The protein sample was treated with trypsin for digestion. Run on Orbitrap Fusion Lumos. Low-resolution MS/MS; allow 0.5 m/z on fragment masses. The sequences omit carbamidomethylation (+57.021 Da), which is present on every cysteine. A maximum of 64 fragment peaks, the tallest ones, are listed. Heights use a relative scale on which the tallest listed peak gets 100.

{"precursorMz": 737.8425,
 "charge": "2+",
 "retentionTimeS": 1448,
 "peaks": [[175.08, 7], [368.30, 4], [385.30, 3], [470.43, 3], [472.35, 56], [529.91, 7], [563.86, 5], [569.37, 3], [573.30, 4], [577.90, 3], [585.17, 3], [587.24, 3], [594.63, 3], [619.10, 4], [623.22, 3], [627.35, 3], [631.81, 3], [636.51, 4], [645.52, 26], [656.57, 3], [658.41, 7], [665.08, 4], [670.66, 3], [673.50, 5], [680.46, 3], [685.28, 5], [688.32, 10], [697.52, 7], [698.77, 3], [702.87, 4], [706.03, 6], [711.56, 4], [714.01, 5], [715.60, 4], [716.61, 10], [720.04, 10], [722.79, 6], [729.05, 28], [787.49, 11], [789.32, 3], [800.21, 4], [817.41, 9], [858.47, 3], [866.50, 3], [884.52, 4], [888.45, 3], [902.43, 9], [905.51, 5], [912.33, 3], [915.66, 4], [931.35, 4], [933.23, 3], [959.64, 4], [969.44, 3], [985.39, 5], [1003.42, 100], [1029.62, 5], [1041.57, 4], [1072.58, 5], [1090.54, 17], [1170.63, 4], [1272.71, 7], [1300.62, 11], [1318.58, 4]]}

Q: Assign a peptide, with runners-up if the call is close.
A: [Acetyl]-SGTERDEADSPIR
ID confidence: confident

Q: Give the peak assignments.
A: 175.08 y1, 385.30 y3, 472.35 y4, 587.24 y5, 658.41 y6, 787.49 y7, 902.43 y8, 529.91 y9^2+, 673.50 y12^2+, 573.30 b5, 688.32 b6, 817.41 b7, 888.45 b8, 1003.42 b9, 1090.54 b10, 1300.62 b12, 368.30 y3-NH3, 569.37 y5-H2O, 884.52 y8-H2O, 1041.57 y9-NH3, 985.39 b9-H2O, 1072.58 b10-H2O, 729.05 prec-H2O^2+

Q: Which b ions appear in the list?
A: b5, b6, b7, b8, b9, b10 and b12.